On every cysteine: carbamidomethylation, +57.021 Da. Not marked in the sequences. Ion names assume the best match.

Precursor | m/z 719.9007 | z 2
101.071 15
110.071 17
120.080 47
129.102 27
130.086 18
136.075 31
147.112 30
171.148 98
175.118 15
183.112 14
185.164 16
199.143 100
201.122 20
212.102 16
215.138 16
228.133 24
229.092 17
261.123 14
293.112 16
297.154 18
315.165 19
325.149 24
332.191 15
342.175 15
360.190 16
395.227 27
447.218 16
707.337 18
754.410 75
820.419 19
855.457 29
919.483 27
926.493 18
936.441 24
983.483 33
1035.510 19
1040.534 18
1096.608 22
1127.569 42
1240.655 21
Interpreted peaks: 147.11 y1; 395.23 y3; 754.41 y6; 855.46 y7; 926.49 y8; 1040.53 y9; 1127.57 y10; 1240.66 y11; 199.14 b2; 129.10 y1-18; 130.09 y1-17; 171.15 a2; 183.11 int LS-18; 201.12 int LS; 261.12 int PY; 297.15 int LSN-18; 315.17 int LSN; 360.19 int PYV; 120.08 F immonium; 136.08 Y immonium
Rank 1: VVLSNATPYVTFK [99%]
Calculated mass: 1437.7868 Da
Mass error: +0.1 ppm
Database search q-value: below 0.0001
From protein: Pyridine nucleotide-disulfide oxidoreductase domain-containing protein 2 (pyroxd2, A0A671VYA8)
Location: 336-348
Protein's organism: Sparus aurata
Another precursor seems to contribute: INGGIYLM[Oxidation]IDNAK, 2+, precursor 719.37. Ions: 228.13 b2; 332.19 y3; 342.18 b4; 447.22 y4; 707.34 y6; 820.42 y7; 983.48 y8

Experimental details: Derived from Sparus aurata. Sample conditions: material: skin mucus; treatment: hypoxia. The proteins were cleaved with trypsin. Instrument | Q Exactive.